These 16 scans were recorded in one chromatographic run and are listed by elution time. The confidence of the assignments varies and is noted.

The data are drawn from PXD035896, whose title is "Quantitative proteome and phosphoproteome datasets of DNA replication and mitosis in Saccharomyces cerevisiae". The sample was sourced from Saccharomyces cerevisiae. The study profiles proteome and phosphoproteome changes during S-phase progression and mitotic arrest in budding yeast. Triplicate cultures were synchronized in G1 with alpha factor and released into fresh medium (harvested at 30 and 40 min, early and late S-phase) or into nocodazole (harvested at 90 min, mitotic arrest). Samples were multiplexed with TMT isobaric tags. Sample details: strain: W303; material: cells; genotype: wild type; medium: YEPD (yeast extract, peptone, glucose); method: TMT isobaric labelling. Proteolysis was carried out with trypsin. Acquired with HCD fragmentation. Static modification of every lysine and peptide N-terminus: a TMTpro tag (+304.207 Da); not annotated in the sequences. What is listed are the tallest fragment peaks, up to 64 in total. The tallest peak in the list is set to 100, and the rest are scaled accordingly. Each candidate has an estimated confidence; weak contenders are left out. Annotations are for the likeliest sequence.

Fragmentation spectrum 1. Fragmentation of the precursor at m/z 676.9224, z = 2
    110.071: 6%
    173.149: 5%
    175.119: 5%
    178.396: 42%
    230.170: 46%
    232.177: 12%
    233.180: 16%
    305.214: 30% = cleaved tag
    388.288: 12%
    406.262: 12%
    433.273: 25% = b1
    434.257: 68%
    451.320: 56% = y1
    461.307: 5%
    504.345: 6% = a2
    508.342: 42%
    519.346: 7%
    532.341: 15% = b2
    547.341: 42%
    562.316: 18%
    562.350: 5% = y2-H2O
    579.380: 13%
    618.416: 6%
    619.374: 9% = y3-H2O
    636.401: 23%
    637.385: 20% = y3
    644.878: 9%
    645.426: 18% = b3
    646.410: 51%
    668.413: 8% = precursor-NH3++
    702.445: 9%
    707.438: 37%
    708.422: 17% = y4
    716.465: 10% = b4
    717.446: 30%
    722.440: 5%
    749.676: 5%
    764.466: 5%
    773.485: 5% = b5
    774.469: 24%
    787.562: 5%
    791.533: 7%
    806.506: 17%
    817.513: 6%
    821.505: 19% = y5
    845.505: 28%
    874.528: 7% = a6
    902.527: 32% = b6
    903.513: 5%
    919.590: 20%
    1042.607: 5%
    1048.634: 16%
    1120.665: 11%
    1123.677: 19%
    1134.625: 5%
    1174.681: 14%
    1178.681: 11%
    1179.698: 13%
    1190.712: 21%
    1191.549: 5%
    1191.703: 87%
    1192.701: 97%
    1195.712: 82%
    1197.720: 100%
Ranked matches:
* QVLAGEK	0.90
PTMs: only the fixed ones
Formula: C48[13C]14H107N11[15N]4O17
Protein: Polyol phosphate phosphatase PYP1 (PYP1, P53981)
Position in protein: 227-233
Observed mass: 1351.830 Da

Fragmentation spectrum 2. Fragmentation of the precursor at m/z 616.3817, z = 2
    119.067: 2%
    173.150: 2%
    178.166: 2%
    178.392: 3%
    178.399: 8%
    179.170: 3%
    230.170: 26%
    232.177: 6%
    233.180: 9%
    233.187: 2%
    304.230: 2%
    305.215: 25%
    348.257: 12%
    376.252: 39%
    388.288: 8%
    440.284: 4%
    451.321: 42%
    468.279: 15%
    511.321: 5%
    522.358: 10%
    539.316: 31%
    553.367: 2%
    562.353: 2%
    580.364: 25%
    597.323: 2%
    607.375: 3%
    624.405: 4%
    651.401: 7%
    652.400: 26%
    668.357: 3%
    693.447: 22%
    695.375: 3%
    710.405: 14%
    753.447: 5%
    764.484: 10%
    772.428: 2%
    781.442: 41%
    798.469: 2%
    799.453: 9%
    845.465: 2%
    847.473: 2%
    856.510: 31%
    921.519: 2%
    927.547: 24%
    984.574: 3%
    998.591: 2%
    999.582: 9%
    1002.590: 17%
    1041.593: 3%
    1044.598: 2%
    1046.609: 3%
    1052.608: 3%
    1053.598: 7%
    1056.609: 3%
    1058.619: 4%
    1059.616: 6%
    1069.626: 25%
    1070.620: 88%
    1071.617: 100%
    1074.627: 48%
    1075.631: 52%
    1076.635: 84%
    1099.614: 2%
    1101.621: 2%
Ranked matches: unidentified
Observed mass: 1230.749 Da

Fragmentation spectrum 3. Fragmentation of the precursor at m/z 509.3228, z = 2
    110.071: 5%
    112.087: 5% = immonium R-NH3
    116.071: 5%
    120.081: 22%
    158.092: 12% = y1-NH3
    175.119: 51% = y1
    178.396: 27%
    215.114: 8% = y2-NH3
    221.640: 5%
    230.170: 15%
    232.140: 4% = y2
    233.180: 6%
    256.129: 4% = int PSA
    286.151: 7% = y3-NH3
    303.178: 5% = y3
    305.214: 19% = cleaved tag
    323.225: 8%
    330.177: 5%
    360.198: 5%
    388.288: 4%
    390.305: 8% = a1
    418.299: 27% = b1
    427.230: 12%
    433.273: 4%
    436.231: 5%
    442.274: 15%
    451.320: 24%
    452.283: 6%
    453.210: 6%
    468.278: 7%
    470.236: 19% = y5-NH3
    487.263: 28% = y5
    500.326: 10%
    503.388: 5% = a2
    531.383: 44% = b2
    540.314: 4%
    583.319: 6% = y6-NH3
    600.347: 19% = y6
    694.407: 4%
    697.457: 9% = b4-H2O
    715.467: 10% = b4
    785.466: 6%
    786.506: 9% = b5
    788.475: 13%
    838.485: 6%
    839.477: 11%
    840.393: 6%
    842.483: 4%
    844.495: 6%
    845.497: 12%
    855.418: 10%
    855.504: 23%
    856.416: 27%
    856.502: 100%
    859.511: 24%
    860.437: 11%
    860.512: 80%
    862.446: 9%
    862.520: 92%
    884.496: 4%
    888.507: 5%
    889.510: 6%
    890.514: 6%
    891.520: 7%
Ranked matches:
* LLPSAGR	0.65
Observed mass: 1016.631 Da

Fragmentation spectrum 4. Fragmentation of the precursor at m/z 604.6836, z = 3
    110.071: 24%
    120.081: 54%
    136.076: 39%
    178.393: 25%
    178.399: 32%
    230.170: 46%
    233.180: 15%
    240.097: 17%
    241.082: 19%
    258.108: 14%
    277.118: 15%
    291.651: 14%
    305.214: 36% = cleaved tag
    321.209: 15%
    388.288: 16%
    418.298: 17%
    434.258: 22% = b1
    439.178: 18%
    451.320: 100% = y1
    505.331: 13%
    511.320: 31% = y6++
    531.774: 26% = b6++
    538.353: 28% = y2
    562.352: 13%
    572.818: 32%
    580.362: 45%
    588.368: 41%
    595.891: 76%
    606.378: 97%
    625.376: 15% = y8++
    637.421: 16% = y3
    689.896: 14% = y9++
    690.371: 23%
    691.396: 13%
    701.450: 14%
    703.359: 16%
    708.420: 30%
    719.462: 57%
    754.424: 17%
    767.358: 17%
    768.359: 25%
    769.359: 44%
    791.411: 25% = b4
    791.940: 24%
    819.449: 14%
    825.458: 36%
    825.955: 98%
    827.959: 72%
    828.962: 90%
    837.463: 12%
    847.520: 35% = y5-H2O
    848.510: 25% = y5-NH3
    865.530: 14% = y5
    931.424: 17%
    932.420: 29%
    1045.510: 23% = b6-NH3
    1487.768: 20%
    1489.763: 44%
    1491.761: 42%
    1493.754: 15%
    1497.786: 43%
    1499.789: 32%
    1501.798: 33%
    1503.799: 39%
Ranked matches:
* EELDRDIVSK	0.98
PTMs: only the fixed ones
Formula: C66[13C]14H136N16[15N]4O26
Protein: U2 snRNP component IST3 (IST3, P40565)
Position in protein: 124-133
Observed mass: 1811.029 Da
Likely interfering peptide: LSTLQQEQEK (3+, m/z 604.68): 505.33 b2, 580.36 y2, 606.38 b3, 708.42 y3, 719.46 b4, 837.46 y4

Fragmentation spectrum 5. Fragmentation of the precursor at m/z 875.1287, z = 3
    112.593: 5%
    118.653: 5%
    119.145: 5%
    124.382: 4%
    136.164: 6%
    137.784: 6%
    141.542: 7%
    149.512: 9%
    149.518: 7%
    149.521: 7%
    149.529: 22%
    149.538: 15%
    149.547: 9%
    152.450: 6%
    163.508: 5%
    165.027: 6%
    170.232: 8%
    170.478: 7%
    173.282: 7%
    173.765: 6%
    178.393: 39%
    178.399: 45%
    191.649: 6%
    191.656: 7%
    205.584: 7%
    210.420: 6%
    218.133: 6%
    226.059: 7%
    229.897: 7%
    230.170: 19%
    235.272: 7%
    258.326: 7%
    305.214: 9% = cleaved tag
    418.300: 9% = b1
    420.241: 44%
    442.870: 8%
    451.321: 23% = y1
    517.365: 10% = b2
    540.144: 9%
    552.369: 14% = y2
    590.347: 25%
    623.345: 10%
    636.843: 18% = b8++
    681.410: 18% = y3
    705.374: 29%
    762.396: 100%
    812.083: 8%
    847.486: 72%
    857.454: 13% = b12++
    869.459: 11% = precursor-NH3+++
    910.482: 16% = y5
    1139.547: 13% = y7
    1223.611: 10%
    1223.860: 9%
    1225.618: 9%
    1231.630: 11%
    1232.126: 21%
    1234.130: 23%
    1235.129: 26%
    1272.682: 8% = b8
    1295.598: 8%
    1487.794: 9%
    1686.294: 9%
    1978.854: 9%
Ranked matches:
* LVPRDEEEIVNDNDETK	0.95
PTMs: only the fixed ones
Formula: C99[13C]14H185N25[15N]4O41
Protein: Transcription elongation factor SPT6 (SPT6, P23615)
Position in protein: 9-25
Observed mass: 2622.364 Da

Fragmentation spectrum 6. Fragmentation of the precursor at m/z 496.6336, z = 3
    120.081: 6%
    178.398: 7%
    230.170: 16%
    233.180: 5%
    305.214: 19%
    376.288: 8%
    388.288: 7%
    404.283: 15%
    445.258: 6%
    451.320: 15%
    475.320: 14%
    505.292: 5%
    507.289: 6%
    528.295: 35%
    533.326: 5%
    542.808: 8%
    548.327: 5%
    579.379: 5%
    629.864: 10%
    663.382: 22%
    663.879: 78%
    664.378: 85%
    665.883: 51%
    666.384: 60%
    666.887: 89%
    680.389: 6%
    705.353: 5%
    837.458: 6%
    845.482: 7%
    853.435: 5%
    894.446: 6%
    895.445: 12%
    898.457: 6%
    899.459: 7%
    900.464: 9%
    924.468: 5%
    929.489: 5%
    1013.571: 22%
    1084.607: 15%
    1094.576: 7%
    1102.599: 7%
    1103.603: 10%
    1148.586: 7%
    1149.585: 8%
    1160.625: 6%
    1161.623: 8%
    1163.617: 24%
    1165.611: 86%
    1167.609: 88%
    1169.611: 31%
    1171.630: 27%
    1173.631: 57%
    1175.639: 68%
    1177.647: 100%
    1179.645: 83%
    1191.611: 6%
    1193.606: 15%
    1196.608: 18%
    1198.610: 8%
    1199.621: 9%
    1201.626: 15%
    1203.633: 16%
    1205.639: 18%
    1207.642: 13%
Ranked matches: unassigned
Observed mass: 1486.879 Da

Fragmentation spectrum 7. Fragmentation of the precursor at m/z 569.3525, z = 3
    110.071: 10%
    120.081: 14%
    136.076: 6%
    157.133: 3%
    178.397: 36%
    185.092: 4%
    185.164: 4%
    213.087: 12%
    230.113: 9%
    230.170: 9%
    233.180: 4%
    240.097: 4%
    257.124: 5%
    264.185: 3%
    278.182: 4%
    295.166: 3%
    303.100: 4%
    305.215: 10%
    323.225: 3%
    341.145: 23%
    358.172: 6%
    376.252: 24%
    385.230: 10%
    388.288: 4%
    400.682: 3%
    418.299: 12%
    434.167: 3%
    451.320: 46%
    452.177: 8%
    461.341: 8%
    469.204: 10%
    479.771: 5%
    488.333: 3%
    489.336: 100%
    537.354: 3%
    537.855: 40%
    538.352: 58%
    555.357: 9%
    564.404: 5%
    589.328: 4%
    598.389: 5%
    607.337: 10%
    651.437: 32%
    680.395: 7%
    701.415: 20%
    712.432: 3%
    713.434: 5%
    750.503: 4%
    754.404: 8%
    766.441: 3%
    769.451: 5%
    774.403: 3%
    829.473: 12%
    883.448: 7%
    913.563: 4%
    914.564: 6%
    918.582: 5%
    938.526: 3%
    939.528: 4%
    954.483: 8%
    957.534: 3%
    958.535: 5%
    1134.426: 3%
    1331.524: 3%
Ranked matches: none found
Observed mass: 1705.036 Da

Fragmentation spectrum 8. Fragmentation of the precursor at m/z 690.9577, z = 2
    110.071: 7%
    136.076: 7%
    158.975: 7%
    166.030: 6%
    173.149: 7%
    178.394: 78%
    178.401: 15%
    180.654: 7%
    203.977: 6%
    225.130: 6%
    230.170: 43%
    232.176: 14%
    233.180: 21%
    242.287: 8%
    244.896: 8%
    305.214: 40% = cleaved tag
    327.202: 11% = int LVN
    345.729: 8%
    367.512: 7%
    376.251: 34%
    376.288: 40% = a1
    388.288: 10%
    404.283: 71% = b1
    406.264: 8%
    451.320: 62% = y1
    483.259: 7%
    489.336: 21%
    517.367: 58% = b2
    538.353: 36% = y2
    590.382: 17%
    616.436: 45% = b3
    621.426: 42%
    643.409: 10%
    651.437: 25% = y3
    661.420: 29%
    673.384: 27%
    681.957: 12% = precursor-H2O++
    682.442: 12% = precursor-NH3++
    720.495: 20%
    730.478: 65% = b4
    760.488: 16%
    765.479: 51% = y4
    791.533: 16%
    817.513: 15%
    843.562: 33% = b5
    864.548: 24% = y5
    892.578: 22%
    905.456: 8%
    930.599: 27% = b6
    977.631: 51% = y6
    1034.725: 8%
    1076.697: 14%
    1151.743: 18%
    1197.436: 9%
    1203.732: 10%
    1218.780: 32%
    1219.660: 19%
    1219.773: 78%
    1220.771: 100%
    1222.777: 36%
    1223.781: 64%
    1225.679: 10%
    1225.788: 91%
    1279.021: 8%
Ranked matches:
* VLVNISK	0.85
PTMs: only the fixed ones
Formula: C51[13C]14H115N11[15N]4O16
Protein: T-complex protein 1 subunit beta (CCT2, P39076)
Position in protein: 76-82
Observed mass: 1379.901 Da

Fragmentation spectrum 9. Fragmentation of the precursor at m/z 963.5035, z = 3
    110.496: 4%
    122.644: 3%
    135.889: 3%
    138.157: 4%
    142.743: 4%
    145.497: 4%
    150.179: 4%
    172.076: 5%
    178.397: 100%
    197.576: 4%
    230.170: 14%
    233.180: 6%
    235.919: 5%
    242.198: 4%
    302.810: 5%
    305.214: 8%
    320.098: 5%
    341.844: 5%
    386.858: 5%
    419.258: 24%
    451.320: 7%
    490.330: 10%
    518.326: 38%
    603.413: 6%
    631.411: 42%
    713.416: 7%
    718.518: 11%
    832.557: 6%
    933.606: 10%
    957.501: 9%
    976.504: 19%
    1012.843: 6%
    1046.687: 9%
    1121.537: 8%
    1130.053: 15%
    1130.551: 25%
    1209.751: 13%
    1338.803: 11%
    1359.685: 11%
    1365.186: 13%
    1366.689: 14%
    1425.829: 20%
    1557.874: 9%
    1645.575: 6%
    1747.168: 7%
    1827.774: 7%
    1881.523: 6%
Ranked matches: no confident match
Observed mass: 2887.489 Da

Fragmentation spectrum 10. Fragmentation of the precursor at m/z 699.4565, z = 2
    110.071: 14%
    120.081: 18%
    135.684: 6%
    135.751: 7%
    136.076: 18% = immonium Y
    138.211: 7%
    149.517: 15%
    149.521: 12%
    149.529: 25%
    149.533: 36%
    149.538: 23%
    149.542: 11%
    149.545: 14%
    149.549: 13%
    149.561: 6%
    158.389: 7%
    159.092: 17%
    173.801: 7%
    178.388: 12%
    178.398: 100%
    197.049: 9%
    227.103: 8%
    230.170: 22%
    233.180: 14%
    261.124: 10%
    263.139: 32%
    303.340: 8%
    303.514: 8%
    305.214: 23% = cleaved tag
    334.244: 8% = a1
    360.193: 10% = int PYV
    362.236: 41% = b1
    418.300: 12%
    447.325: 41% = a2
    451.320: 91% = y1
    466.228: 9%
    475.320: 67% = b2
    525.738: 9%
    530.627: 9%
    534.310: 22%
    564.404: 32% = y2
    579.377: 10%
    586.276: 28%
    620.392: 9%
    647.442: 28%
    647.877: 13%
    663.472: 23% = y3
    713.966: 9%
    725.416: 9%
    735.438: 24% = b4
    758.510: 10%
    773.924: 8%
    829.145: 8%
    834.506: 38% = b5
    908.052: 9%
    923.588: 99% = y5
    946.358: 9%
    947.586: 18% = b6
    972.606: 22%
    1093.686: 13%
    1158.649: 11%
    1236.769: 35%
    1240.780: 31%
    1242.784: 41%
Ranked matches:
* GLPYVLK	0.70
Observed mass: 1396.898 Da

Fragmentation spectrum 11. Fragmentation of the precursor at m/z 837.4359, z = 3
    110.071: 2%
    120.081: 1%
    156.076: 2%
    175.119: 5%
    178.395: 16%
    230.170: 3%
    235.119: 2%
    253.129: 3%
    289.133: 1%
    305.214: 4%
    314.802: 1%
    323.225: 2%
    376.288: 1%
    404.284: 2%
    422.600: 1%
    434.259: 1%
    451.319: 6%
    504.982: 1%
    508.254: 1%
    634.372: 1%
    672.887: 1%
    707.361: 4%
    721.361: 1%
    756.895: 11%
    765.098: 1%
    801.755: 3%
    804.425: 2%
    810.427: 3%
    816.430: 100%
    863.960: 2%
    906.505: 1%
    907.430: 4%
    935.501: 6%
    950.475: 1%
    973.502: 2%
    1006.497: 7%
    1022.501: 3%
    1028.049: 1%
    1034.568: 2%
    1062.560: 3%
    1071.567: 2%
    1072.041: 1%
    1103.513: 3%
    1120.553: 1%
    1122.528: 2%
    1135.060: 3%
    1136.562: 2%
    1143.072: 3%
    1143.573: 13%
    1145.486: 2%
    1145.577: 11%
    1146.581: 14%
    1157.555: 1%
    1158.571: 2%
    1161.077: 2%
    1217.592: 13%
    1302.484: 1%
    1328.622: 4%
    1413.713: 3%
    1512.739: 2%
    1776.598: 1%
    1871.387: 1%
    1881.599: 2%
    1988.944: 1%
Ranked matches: no confident match
Observed mass: 2509.286 Da

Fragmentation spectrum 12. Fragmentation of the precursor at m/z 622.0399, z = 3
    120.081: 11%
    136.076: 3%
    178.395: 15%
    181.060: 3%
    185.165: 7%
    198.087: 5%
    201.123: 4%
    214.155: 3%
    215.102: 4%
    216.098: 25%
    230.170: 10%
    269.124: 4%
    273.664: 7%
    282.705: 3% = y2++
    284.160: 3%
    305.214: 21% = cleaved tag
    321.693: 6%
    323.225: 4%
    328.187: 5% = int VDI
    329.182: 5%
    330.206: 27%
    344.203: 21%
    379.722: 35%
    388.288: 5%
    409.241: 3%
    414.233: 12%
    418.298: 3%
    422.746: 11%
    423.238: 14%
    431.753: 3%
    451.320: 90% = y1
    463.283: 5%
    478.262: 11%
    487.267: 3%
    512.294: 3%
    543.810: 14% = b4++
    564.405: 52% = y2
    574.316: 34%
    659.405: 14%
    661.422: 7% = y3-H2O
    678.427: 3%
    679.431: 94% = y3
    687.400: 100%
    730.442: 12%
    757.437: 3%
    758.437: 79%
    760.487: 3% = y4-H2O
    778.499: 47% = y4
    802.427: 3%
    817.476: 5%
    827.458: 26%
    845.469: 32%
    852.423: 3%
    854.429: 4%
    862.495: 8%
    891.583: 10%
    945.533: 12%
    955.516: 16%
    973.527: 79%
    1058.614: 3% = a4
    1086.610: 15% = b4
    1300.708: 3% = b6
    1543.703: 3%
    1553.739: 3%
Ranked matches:
* KDM(ox)SVDIK	0.50
Observed mass: 1863.098 Da

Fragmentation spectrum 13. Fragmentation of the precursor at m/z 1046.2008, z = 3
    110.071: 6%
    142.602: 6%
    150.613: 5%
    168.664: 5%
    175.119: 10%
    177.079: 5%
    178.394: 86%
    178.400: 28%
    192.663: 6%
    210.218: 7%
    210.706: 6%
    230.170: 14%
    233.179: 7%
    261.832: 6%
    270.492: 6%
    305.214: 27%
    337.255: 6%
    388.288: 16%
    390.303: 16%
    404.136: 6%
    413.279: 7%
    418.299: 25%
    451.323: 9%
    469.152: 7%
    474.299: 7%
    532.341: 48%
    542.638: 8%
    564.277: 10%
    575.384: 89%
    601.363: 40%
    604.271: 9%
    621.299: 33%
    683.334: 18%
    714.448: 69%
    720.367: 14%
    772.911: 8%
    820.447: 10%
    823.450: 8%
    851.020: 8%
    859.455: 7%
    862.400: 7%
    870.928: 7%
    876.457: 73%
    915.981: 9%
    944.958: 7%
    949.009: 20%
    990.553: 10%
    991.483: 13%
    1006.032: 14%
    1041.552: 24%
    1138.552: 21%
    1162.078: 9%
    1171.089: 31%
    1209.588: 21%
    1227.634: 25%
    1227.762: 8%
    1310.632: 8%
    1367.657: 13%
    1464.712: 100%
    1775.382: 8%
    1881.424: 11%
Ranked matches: no reliable match
Observed mass: 3135.581 Da

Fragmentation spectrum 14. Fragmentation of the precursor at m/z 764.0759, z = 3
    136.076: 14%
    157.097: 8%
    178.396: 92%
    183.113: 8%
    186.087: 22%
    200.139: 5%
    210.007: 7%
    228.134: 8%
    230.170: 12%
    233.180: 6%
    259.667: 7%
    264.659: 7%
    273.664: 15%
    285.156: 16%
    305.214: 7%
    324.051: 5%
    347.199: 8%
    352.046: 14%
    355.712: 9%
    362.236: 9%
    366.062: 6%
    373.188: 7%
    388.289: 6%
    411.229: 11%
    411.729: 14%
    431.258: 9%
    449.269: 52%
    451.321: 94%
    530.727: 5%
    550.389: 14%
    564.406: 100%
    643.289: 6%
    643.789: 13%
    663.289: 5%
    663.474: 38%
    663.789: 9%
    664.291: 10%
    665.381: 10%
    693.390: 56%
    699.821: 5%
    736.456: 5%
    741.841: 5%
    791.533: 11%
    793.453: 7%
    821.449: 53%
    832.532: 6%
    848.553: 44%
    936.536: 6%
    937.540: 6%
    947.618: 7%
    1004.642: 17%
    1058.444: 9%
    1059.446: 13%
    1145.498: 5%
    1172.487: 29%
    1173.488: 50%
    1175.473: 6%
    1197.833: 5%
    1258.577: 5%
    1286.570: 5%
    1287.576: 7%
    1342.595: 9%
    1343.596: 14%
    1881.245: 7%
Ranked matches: unassigned
Observed mass: 2289.206 Da

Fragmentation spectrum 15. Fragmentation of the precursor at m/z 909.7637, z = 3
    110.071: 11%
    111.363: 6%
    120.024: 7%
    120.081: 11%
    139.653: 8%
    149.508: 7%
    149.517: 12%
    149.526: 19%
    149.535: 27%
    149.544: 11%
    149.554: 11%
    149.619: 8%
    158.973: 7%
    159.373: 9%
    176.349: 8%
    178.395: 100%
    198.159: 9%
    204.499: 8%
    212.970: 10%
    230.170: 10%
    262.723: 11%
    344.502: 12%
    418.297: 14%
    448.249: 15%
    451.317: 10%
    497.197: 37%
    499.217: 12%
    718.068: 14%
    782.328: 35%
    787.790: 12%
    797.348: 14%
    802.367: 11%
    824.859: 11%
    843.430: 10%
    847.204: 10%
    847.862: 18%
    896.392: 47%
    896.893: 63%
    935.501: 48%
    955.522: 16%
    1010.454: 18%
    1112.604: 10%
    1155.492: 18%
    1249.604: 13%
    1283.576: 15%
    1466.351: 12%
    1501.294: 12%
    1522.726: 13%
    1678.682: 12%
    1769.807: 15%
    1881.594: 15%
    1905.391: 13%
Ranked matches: unknown
Observed mass: 2726.269 Da

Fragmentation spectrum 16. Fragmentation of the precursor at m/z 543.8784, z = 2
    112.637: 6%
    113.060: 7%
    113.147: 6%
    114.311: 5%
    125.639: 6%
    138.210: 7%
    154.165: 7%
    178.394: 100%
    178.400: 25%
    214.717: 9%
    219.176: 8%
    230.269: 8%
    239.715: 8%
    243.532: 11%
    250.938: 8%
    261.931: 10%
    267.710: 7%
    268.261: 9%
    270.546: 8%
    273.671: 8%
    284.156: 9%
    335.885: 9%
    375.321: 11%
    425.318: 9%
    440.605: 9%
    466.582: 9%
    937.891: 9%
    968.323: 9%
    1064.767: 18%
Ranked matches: unknown
Observed mass: 1085.742 Da